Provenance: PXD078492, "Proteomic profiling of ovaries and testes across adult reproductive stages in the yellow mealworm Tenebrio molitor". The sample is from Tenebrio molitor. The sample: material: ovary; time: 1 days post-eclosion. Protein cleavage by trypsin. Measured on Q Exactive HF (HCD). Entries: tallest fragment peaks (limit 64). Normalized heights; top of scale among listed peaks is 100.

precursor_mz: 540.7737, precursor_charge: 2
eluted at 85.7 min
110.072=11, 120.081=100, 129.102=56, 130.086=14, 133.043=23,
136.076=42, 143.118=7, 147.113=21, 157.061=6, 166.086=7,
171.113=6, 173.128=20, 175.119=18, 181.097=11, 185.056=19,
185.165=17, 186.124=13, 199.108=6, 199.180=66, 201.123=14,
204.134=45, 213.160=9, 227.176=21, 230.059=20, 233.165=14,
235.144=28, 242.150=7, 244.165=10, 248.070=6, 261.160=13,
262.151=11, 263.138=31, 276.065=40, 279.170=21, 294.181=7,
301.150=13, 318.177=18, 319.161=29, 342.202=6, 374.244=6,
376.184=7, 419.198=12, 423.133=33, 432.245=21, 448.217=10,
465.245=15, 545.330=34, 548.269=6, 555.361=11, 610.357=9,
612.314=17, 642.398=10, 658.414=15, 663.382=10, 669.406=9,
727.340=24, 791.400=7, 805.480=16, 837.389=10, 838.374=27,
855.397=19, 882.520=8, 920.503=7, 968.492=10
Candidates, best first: {"C[Carbamidomethyl]DFILLDGK": "99%"}
Modifications: carbamidomethylation on C1
Theoretical neutral mass: 1079.5321 Da
Error: +0.7 ppm
Share of listed intensity explained: 43%
Cleavages seen: 8 of 8
Source protein: Uncharacterized protein (GEV33_010743, A0A8J6L5V1)
Taxon: Tenebrio molitor
Order not shown by the fragments: none
Fragment assignments: 147.11 (y1), 204.13 (y2), 319.16 (y3), 432.25 (y4), 545.33 (y5), 658.41 (y6), 805.48 (y7), 920.50 (y8), 276.07 (b2), 423.13 (b3), 129.10 (y1-18), 130.09 (y1-17), 186.12 (y2-18), 301.15 (y3-18), 133.04 (a1), 248.07 (a2), 342.20 (internal-LLD), 374.24 (internal-FIL), 376.18 (internal-DFI), 120.08 (imm F)
Apparently also in the isolation window: LLQDFFNGK, 2+, precursor 541.29. Ions: 227.18 (b2), 318.18 (y3), 465.25 (y4), 612.31 (y5), 727.34 (y6), 855.40 (y7)